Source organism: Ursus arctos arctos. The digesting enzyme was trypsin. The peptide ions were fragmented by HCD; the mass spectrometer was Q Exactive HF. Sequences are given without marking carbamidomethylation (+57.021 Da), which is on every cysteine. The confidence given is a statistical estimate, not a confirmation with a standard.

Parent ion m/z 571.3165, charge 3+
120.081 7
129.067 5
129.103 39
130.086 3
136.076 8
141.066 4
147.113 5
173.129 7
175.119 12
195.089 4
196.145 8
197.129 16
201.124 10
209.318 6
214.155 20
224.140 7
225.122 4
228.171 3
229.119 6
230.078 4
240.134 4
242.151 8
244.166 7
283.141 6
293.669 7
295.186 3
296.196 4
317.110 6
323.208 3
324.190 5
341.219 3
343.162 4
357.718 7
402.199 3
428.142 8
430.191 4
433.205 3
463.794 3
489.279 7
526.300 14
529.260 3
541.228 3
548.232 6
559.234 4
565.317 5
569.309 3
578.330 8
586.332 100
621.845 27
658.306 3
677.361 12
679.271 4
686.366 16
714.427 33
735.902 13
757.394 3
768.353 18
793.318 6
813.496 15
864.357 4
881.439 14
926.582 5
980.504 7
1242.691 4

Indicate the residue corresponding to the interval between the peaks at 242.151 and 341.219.
That is a gap of 99.068, so it matches valine (V) (residue mass 99.068).

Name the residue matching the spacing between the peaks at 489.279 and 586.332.
The residue matching the gap of 97.053 is proline (P), residue mass 97.053.

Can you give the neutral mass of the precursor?
1710.928 Da, found by subtracting 1.00728 from the m/z and multiplying the difference by 3.

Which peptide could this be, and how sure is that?
QLVESGGDLVKPGGSLR
Estimated probability: 99%
Runners-up: -

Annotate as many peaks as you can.
| m/z | ion |
|---|---|
| 175.119 | y1+ +R |
| 489.279 | y5+ |
| 586.332 | y6+ +P |
| 293.669 | y6++ |
| 714.427 | y7+ +K |
| 357.718 | y7++ |
| 813.496 | y8+ +V |
| 926.582 | y9+ +L |
| 463.794 | y9++ |
| 578.330 | y12++ +GGD |
| 1242.691 | y13+ +S |
| 621.845 | y13++ |
| 686.366 | y14++ +E |
| 735.902 | y15++ +V |
| 242.151 | b2+ +QL |
| 341.219 | b3+ +V |
| 569.309 | y6-NH3+ |
| 677.361 | y14-H2O++ |
| 224.140 | b2-H2O+ |
| 225.122 | b2-NH3+ |
| 323.208 | b3-H2O+ |
| 324.190 | b3-NH3+ |
| 768.353 | b8-H2O+ |
| 881.439 | b9-H2O+ |
| 980.504 | b10-H2O+ |
| 214.155 | a2+ |
| 565.317 | p-H2O+++ |
| 173.129 | int. SL-CO |
| 201.124 | int. SL |
| 228.171 | int. VK |
| 229.119 | int. VE |
| 230.078 | int. GGD |
| 317.110 | int. SGGD |
| 343.162 | int. GGDL |

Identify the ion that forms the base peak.
At m/z 586.332: y6+, corresponding to the last 6 residues (PGGSLR), charge 1+.

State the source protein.
Immunoglobulin V-set domain-containing protein (A0A452QXH8, Ursus americanus), residues 22 to 38; the same sequence is also encoded elsewhere (other genes: 10).

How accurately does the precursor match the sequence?
Expected m/z 571.3161; deviation +0.7 ppm.